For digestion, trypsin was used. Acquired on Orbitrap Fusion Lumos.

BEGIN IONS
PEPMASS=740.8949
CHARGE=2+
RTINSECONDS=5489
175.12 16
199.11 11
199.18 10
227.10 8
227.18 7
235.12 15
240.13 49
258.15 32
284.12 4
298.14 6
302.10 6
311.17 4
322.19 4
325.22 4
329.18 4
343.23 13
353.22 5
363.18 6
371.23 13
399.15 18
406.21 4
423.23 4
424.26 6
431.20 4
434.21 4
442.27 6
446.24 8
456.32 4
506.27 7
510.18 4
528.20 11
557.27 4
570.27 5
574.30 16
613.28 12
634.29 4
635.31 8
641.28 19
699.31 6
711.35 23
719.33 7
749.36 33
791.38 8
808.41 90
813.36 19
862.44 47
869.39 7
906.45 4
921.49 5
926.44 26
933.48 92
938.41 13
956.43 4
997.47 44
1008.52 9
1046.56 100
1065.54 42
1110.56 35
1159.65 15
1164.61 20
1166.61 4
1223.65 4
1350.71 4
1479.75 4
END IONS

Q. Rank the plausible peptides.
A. GSLILALNEM[Oxidation]TFR
Confidence: 99%
Other possibilities: none close

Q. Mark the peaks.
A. 175.12 is y(1), 240.13 is b(3)-H2O, 258.15 is b(3), 322.19 is y(2), 343.23 is a(4), 353.22 is b(4)-H2O, 371.23 is b(4), 406.21 is y(3)-NH3, 423.23 is y(3), 506.27 is y(4)-CH4SO, 570.27 is y(4), 635.31 is y(5)-CH4SO, 699.31 is y(5), 749.36 is y(6)-CH4SO, 813.36 is y(6), 862.44 is y(7)-CH4SO, 926.44 is y(7), 933.48 is y(8)-CH4SO, 997.47 is y(8), 1046.56 is y(9)-CH4SO, 1110.56 is y(9), 1159.65 is y(10)-CH4SO, 1223.65 is y(10)

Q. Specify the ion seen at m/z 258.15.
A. Assignment for m/z 258.15: b(3), i.e. the first 3 residues (GSL), charge 1+.

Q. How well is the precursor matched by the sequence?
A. Theoretical m/z 740.8951; mass error -0.2 ppm.